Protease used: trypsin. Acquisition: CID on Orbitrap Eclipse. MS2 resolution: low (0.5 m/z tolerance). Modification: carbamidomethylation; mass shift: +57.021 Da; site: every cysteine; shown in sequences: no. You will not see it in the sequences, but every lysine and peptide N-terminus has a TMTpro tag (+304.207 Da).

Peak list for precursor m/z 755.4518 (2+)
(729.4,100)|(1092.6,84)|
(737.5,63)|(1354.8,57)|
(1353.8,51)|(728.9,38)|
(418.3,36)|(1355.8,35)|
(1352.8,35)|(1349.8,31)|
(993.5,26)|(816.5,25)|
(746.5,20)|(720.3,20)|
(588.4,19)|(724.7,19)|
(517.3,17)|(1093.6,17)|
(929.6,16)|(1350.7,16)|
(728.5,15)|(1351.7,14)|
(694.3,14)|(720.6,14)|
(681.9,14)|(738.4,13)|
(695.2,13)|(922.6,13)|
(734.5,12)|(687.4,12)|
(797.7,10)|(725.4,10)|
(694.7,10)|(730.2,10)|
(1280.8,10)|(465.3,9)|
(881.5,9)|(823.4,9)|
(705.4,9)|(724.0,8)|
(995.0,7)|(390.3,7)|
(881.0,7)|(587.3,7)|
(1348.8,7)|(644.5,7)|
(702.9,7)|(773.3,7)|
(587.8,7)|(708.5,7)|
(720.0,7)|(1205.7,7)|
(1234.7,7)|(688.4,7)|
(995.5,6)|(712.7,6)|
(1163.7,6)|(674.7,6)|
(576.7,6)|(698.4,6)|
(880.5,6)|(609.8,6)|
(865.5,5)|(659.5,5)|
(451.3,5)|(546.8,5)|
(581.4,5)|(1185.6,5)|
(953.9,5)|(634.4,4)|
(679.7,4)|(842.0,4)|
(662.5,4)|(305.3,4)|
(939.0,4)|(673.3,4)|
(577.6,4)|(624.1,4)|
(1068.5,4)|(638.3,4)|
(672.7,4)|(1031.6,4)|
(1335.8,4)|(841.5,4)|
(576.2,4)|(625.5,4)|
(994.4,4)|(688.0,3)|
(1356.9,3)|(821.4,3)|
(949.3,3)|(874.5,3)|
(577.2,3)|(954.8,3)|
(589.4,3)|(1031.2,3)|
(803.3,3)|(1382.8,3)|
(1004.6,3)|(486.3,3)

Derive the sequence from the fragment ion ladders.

The uncharged mass of the precursor at m/z 755.4518 (2+) is 1508.889 Da.

y series from the C-terminal end, starting value H2O + H+ (19.018):
y? 581.4: +562.4 = an unresolved gap
y? 694.3: +112.9 = L/I
y? 823.4: +129.1 = E
y? 922.6: +99.2 = V
y? 993.5: +70.9 = A
y? 1092.6: +99.1 = V
From the last y ion up to MH+: 417.3 = L/I with the terminal +304.21

The b series goes from the N-terminus, and its starting value is a proton (1.007):
b2 517.3: +516.3 = a gap (could be D + P, or L/I + V, after taking off the terminal +304.21, in either order)
b3 588.4: +71.1 = A
b4 687.4: +99.0 = V
b5 816.5: +129.1 = E
b6 929.6: +113.1 = L/I
b8 1163.7: +234.1 = a gap (could be A + Y, or F + S, or H + P, or M(+15.99) + S, in either order)
b9 1234.7: +71.0 = A
b10 1335.8: +101.1 = T
MH+ minus water minus the last b ion: 156.1 = R

These singly charged ions give only part of the sequence: LVAVEL[234.1]ATR. L stands for leucine or isoleucine, which have the same mass.

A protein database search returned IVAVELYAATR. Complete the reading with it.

234.1 = YA (calculated 234.100)
Calculated mass 1508.889 Da; observed 1508.889 Da.

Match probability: 99%
Interpreted peaks:
a1 390.3
b1 or y4 418.3
b2 517.3
y5 581.4
b3 588.4
b3 isotope 589.4
a4 659.5
b4 687.4
y6 694.3
precursor-H2O++ 746.5
b5 816.5
y7 823.4
y8 922.6
b6 929.6
y9 993.5
y9 isotope 994.4
y10 1092.6
y10 isotope 1093.6
b8 1163.7
b9 1234.7
b10 1335.8